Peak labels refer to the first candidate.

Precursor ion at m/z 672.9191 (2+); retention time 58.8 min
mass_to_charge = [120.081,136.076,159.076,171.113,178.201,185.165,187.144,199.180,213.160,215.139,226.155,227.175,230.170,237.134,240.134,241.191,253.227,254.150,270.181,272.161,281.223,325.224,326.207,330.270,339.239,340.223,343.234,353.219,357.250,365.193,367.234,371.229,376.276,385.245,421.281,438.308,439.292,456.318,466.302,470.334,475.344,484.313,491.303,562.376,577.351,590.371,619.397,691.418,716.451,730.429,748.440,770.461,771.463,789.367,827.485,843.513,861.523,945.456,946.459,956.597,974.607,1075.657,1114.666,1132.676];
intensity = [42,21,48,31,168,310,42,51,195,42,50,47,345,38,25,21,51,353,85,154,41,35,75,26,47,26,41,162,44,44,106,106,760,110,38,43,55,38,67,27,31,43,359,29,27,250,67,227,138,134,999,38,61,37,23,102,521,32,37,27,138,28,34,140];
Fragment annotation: 376.28 -> y1 +K[TMT6plex] | 491.30 -> y2 +D | 590.37 -> y3 +V | 691.42 -> y4 +T | 748.44 -> y5 +G | 861.52 -> y6 +L | 974.61 -> y7 +L | 1075.66 -> y8 +T | 1132.68 -> y9 +G | 213.16 -> b2 +VI | 270.18 -> b3 +G | 371.23 -> b4 +T | 484.31 -> b5 +L | 730.43 -> y5-H2O | 843.51 -> y6-H2O | 956.60 -> y7-H2O | 1114.67 -> y9-H2O | 353.22 -> b4-H2O | 466.30 -> b5-H2O | 185.17 -> a2 | 343.23 -> a4 | 456.32 -> a5 | 159.08 -> int GT | 171.11 -> int IG | 187.14 -> int TL-CO | 199.18 -> int LL-CO | 215.14 -> int TL | 227.18 -> int LL | 254.15 -> int IGT-H2O | 272.16 -> int IGT | 385.25 -> int IGTL | 230.17 -> intact tag
Best candidate: VIGTLLGTVDK[TMT6plex] (99%)
Monoisotopic mass: 1343.8227 Da | Bonds covered: 9 of 10 | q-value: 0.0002 | Protein's organism: Mus musculus | Neutral mass: 1343.824 Da

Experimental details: The specimen is from Mus musculus. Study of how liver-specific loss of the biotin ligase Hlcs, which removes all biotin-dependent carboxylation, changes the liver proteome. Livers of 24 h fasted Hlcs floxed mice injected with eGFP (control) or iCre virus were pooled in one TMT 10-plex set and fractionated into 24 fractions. Enzyme used for proteolysis: trypsin. Fragmentation was carried out by HCD, with Orbitrap Fusion Lumos as the instrument.